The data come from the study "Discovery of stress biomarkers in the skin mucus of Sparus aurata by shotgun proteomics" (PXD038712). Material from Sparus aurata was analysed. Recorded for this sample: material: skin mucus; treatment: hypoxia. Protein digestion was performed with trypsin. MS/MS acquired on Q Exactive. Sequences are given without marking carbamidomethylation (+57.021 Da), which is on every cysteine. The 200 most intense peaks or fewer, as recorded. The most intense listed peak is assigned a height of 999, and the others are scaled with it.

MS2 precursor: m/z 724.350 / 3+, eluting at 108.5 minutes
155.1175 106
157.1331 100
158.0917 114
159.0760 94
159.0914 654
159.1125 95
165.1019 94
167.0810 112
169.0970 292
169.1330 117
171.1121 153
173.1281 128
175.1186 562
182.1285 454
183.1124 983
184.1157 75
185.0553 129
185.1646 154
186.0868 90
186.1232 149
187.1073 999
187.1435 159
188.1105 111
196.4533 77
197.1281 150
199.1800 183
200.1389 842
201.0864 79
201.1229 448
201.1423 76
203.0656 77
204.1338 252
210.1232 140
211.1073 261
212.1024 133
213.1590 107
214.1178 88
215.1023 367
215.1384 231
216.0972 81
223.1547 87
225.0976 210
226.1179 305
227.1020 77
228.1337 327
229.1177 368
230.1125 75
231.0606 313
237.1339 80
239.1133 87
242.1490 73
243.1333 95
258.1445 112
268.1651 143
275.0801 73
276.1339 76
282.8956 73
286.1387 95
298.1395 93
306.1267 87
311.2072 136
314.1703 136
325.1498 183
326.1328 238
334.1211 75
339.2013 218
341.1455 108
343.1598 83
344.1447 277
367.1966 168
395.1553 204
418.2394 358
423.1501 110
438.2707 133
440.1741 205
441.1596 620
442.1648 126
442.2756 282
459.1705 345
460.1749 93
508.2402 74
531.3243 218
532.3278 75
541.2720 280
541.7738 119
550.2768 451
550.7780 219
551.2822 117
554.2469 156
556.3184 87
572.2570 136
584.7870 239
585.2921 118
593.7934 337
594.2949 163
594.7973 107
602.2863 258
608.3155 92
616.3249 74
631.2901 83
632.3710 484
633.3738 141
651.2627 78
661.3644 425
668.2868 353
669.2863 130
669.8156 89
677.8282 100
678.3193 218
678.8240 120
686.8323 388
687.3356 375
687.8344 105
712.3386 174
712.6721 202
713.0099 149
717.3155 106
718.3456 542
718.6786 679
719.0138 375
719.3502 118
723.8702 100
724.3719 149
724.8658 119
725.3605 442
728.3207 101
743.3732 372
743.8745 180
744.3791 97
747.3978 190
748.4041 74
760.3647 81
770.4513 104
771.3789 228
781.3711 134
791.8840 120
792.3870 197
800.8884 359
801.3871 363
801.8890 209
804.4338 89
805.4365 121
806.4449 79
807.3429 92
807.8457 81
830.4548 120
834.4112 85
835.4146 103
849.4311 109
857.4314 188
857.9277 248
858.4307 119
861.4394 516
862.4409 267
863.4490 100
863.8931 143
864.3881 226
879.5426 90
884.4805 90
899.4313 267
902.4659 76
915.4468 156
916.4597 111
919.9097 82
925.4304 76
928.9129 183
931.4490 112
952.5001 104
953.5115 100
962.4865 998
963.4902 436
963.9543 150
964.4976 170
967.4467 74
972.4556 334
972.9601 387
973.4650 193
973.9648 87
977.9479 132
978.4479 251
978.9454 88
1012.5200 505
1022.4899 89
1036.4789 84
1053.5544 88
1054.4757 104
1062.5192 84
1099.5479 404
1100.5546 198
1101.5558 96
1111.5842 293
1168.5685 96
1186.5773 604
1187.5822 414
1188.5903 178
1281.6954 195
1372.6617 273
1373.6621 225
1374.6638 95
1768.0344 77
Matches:
- QVDDLDIWSHTNDTIGSVR	0.99
PTMs: none; Molecular formula: C92H143N27O34; Backbone bonds with an ion: 15 of 18; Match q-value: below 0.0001; Source protein: ubiquitinyl hydrolase 1 (USP9X, A0A671XWB2); Species: Sparus aurata; Observed mass: 2170.028 Da
Annotation: 175.1186 y1 | 418.2394 y4 | 531.3243 y5 | 632.3710 y6 | 747.3978 y7 | 861.4394 y8 | 962.4865 y9 | 1099.5479 y10 | 550.2768 y10^2 | 1186.5773 y11 | 593.7934 y11^2 | 1372.6617 y12 | 686.8323 y12^2 | 743.3732 y13^2 | 800.8884 y14^2 | 857.4314 y15^2 | 972.4556 y17^2 | 228.1337 b2 | 343.1598 b3 | 158.0917 y1-NH3 | 541.2720 y10-H2O^2 | 1168.5685 y11-H2O | 584.7870 y11-H2O^2 | 677.8282 y12-H2O^2 | 678.3193 y12-NH3^2 | 791.8840 y14-H2O^2 | 210.1232 b2-H2O | 211.1073 b2-NH3 | 325.1498 b3-H2O | 326.1328 b3-NH3 | 440.1741 b4-H2O | 441.1596 b4-NH3 | 554.2469 b5-NH3 | 668.2868 b6-H2O | 781.3711 b7-H2O | 967.4467 b8-H2O | 1054.4757 b9-H2O | 200.1389 a2 | 718.3456 precursor-H2O^3 | 159.1125 int(SV-CO) | 169.0970 int(SV-H2O) | 171.1121 int(IG) | 187.1073 int(SV) | 187.1435 int(TI-CO) | 197.1281 int(TI-H2O) | 201.1229 int(DL-CO) | 203.0656 int(DD-CO) | 215.1023 int(VD) | 215.1384 int(TI) | 216.0972 int(TN) | 225.0976 int(SH) | 229.1177 int(DL) | 231.0606 int(DD) | 239.1133 int(HT) | 258.1445 int(IGS) | 344.1447 int(DDL) | 459.1705 int(DDLD) | 159.0914 imm(W) | 188.1105 int(SV)+i | 201.1423 a2+i | 442.1648 b4-NH3+i | 460.1749 int(DDLD)+i | 532.3278 y5+i | 541.7738 y10-H2O^2+i | 550.7780 y10^2+i | 551.2822 y10^2+2i | 585.2921 y11-H2O^2+i | 594.2949 y11^2+i | 594.7973 y11^2+2i | 633.3738 y6+i | 669.2863 b6-H2O+i | 678.8240 y12-NH3^2+i | 687.3356 y12^2+i | 687.8344 y12^2+2i | 718.6786 precursor-H2O^3+i | 719.0138 precursor-H2O^3+2i | 719.3502 precursor-H2O^3+3i | 743.8745 y13^2+i | 744.3791 y13^2+2i | 748.4041 y7+i | 792.3870 y14-H2O^2+i | 801.3871 y14^2+i | 801.8890 y14^2+2i | 857.9277 y15^2+i | 858.4307 y15^2+2i | 862.4409 y8+i | 863.4490 y8+2i | 963.4902 y9+i | 964.4976 y9+2i | 972.9601 y17^2+i | 973.4650 y17^2+2i | 973.9648 y17^2+3i | 1100.5546 y10+i | 1101.5558 y10+2i | 1187.5822 y11+i | 1188.5903 y11+2i | 1373.6621 y12+i | 1374.6638 y12+2i